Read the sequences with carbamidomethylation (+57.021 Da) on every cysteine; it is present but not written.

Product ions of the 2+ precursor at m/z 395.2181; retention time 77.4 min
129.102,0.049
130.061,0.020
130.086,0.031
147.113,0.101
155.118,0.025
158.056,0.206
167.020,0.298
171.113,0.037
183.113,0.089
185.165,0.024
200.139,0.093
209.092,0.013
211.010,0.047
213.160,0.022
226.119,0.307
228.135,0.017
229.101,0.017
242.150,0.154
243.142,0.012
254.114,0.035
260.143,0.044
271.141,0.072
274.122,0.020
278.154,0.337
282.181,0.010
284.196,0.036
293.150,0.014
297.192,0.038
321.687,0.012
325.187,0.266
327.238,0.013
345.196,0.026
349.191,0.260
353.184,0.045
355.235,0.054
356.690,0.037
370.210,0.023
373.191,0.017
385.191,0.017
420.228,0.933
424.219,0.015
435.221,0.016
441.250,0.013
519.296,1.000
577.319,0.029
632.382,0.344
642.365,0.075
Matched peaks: y1-H2O at 129.102, a1 at 130.061, y1-NH3 at 130.086, y1 at 147.113, b1 at 158.056, int(VA) at 171.113, int(IV-CO) at 185.165, int(IV) at 213.160, int(VAA) at 242.150, b2-NH3 at 254.114, y2-H2O at 260.143, b2 at 271.141, int(AAM) at 274.122, y2 at 278.154, int(IVA) at 284.196, y3 at 349.191, b3-NH3 at 353.184, int(IVAA) at 355.235, b3 at 370.210, int(VAAM) at 373.191, y4 at 420.228, b4-NH3 at 424.219, b4 at 441.250, y5 at 519.296, y6 at 632.382
Top candidate: (carb)-NIVAAMK [85%]; something unlisted [15%]
Mods: carbamylation on the N-terminus; Chemical formula: C33H60N10O10S; Monoisotopic mass: 788.4215 Da; Mass error: +0.2 ppm; Share of listed intensity explained: 73%; Bond coverage: 6 of 6; Species: Homo sapiens; Measured neutral mass: 788.422 Da; Order not fixed by the main ion series: none

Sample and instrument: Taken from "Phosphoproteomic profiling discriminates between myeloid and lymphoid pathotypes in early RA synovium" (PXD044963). Organism(s): Homo sapiens. Experimental condition: material: synovial tissue biopsy; clinical group: rheumatoid arthritis, myeloid pathotype; treatment: none (treatment-naive); extract: total proteome. The protease here was trypsin. Source instrument: Q Exactive.